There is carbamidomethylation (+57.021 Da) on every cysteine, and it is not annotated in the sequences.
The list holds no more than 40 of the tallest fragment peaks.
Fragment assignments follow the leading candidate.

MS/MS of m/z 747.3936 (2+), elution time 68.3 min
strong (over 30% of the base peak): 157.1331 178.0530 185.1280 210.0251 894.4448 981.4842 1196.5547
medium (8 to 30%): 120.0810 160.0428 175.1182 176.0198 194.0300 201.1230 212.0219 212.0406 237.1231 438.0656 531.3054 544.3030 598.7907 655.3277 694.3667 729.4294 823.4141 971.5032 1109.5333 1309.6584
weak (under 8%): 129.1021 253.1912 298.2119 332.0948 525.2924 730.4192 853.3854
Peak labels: 981.4842 y8 | 185.1280 b2 | 157.1331 a2 | 1196.5547 y10 | 894.4448 y7 | 531.3054 y4 | 694.3667 y5 | 823.4141 y6 | 655.3277 y11²⁺ | 598.7907 y10²⁺ | 1309.6584 y11 | 201.1230 int(LS) | 1109.5333 y9 | 298.2119 b3 | 129.1021 y1-H2O
Proposed peptides:
1. AILSQSAEYPMRK (confident, 99%)
Molecular formula: C65H108N18O20S | Calculated monoisotopic mass: 1492.7708 Da | Error: +1.2 ppm | Bond coverage: 8 of 12 | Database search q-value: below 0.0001 | From protein: Ferric iron-binding periplasmic protein HitA (hitA, Q9HVA8) | Protein positions: 283-295 | Organism: Pseudomonas aeruginosa | Order not shown by the fragments: A1-I2, P10-K13

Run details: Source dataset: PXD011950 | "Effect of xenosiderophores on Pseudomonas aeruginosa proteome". Taxon: Pseudomonas aeruginosa PAO1. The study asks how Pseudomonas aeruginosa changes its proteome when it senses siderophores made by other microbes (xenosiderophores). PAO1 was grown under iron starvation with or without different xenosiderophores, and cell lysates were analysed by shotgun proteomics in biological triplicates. Recorded for this sample: strain: PAO1; material: cell lysate; medium: iron-starvation medium. Digestion enzyme: trypsin. Instrument used: Q Exactive.